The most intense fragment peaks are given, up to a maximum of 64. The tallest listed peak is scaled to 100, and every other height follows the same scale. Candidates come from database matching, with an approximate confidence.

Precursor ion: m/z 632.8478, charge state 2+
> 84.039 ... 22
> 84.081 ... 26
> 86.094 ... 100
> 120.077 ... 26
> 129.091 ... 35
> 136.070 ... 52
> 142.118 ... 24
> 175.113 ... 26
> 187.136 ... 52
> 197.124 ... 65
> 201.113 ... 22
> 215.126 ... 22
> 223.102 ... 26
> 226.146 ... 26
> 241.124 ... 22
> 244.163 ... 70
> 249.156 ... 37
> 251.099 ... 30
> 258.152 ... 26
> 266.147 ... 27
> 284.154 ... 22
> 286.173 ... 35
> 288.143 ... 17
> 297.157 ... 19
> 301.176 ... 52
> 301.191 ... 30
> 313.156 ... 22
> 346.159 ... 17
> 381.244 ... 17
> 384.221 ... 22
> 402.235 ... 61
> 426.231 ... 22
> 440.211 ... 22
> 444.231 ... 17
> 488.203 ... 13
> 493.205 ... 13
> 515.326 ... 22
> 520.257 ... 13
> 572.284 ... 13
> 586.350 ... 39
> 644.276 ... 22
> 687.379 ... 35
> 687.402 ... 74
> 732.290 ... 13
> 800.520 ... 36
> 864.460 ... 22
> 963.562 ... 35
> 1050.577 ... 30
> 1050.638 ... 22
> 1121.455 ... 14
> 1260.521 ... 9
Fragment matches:
244.163 → y2
301.191 → y3
402.235 → y4
515.326 → y5
586.350 → y6
687.402 → y7
963.562 → y9
1050.577 → y10
384.221 → y4-H2O
84.081 → immonium K-NH3
86.094 → immonium L/I
First choice: LTSYITALTGPK
Estimated confidence: 0.90
Lower-ranked matches: n/a
Modifications: none
Mass error: -20.9 ppm
Explained intensity: 33%
Bonds covered: 8 of 11
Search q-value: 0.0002
Protein: Lactate utilization protein B (lutB, O07021)
Position in protein: 268-279
Protein's organism: Bacillus subtilis
Measured neutral mass: 1263.681 Da
Residues the ladder does not order: L1-T2, Y4-I5, P11-K12

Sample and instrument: The biological material was derived from Bacillus subtilis. Bacterial protein digestion, phosphopeptide enrichment, LC-MS/MS on a TripleTOF 5600. Experimental condition: extract: phosphopeptide enrichment. Digestion was done with trypsin. Instrument | TripleTOF 5600.